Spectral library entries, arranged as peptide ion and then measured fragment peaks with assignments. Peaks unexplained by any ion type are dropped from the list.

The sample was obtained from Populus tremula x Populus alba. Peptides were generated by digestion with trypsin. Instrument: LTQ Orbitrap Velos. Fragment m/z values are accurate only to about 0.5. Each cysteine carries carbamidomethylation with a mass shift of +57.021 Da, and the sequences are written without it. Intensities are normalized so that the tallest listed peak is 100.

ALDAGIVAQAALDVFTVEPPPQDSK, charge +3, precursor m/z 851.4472
349.2	8	y(3)
384.7	9	y(7)(2+)
541.5	5	b(6)
640.5	8	b(7)
641.5	4	b(7) 13C
655.2	9	b(14)(2+)
671.5	9	y(6)
711.5	6	b(8)
768.5	100	y(7)
769.6	38	y(7) 13C
819.8	93	b(17)-H2O(2+)
828.4	9	b(17)(2+)
839.4	10	b(9)
880.5	12	y(8)-NH3
892.9	9	b(18)(2+)
897.5	39	y(8)
898.6	17	y(8) 13C
910.6	18	b(10)
921.4	8	y(17)(2+)
996.6	8	y(9)
997.8	5	y(9) 13C
1094.8	6	b(12)
1095.8	4	b(12) 13C
1097.7	7	y(10)
1127.0	5	y(22)(2+)
1455.8	4	b(15)
1785.2	8	b(18)
1786.1	8	b(18) 13C
Assignment confidence: very strong, 99%

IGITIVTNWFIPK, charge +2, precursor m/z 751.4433
226.2	9	y(2)-H2O
244.2	23	y(2)
357.3	17	y(3) or a(4)
367.2	12	b(4)-H2O
470.4	11	a(5)
480.4	13	b(5)-H2O
504.4	10	y(4)
579.4	17	b(6)-H2O
597.5	12	b(6)
690.6	20	y(5)
804.6	21	y(6)
805.7	10	y(6) 13C
812.6	8	b(8)
905.6	73	y(7)
906.6	23	y(7) 13C
981.6	9	b(9)-NH3
1004.6	100	y(8)
1005.7	30	y(8) 13C
1117.8	26	y(9)
1118.8	15	y(9) 13C
1128.7	16	b(10)-NH3
1145.8	13	b(10)
1218.9	20	y(10)
1240.8	15	b(11)-H2O
1241.8	21	b(11)-NH3
1242.9	10	b(11)-NH3 13C
1258.9	60	b(11)
1259.7	19	b(11) 13C
Assignment confidence: very strong, 99%

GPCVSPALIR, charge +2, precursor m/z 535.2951
157.2	2	y(1)-H2O
175.1	3	y(1)
288.3	4	y(2)
315.2	25	b(3)
384.2	2	y(3)-NH3
386.2	13	a(4)
414.2	21	b(4)
458.5	15	y(8)(2+)
501.3	18	b(5)
526.4	24	precursor-H2O(2+)
569.5	37	y(5)
570.5	16	y(5) 13C
656.4	100	y(6)
657.5	34	y(6) 13C
755.5	44	y(7)
756.6	15	y(7) 13C
782.5	3	b(8)
895.6	3	b(9)
915.6	11	y(8)
916.7	4	y(8) 13C
Assignment confidence: very strong, 99%